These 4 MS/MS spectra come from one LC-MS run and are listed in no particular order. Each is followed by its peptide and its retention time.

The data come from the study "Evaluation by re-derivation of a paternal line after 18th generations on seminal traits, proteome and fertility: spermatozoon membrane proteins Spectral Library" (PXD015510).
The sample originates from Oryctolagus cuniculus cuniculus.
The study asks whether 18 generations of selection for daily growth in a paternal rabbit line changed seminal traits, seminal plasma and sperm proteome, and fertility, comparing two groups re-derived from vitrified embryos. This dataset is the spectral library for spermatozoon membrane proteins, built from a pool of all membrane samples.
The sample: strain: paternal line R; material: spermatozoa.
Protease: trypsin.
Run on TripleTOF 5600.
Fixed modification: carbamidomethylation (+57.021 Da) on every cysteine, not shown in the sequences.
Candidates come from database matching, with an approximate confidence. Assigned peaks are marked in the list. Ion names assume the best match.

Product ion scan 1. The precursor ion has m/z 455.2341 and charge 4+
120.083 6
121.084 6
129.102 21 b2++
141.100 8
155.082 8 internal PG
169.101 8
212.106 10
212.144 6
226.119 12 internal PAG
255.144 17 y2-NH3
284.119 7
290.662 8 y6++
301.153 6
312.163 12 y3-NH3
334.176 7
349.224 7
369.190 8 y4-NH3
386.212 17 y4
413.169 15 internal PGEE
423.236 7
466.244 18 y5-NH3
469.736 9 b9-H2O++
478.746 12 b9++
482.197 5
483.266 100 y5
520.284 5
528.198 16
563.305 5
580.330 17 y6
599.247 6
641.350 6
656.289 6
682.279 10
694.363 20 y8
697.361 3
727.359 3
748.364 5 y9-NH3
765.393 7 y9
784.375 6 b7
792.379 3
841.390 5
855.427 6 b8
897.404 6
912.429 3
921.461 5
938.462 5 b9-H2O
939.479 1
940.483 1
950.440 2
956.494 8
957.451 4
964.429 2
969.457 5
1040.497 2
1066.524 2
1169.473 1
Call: KKPGEEDATPAGGPPGGPR
Est. probability: 0.99
Lower-ranked matches: n/a
Eluted at 12.5 min

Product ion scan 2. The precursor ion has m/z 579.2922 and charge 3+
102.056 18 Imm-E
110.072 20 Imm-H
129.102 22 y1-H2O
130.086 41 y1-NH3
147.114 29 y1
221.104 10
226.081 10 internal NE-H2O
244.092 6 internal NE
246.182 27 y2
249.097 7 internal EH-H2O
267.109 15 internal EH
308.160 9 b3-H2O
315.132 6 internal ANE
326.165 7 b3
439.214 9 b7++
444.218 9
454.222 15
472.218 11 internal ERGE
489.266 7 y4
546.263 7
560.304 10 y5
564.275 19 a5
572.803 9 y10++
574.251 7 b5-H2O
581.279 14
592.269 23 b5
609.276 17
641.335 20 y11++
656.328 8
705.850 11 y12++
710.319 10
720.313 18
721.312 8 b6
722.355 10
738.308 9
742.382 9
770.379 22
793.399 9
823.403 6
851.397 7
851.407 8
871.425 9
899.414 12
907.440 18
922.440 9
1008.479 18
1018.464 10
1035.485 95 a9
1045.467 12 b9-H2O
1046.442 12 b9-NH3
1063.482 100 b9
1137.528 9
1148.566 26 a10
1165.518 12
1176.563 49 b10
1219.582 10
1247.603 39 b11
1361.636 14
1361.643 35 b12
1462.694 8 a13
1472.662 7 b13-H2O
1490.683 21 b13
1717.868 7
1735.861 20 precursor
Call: (-17.03)-QTLEHERGELANEVK
Est. probability: 0.99
Lower-ranked matches: n/a
Eluted at 25.1 min

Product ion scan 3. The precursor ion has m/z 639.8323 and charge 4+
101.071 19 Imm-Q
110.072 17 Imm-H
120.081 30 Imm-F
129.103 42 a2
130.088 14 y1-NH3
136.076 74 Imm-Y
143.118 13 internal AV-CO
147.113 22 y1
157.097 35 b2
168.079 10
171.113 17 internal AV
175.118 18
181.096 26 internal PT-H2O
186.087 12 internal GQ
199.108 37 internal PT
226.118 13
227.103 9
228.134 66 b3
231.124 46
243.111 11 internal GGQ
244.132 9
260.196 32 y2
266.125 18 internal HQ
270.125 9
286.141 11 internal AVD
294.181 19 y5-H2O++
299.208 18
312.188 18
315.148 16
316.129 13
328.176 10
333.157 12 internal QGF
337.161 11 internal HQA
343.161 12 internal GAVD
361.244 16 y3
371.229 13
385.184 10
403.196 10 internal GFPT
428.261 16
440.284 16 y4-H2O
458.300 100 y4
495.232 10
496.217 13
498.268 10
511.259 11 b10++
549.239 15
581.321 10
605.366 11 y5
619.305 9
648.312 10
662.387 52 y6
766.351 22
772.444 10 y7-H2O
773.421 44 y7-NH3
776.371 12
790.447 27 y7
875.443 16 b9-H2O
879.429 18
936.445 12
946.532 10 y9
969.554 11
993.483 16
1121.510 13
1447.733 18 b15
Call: VGAVDADKHQALGGQYGVQGFPTIK
Est. probability: 0.99
Lower-ranked matches: n/a
Eluted at 31.8 min

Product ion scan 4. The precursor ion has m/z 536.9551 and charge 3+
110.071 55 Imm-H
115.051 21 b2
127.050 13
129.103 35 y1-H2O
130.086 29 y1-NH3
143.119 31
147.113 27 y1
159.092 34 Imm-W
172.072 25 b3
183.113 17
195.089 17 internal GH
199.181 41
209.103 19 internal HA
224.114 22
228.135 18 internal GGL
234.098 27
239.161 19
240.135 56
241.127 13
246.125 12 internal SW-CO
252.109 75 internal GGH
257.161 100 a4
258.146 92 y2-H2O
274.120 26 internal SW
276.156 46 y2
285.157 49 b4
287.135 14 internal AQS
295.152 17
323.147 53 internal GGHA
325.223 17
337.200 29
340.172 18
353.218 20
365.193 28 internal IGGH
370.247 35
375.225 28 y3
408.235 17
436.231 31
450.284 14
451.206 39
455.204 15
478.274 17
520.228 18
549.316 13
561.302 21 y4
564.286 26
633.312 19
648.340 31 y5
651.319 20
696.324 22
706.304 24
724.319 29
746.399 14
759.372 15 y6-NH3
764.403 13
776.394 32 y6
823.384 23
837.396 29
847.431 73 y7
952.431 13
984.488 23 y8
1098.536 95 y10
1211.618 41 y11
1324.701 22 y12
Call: GGGLLIGGHAQSWVEK
Est. probability: 0.99
Lower-ranked matches: n/a
Eluted at 30.4 min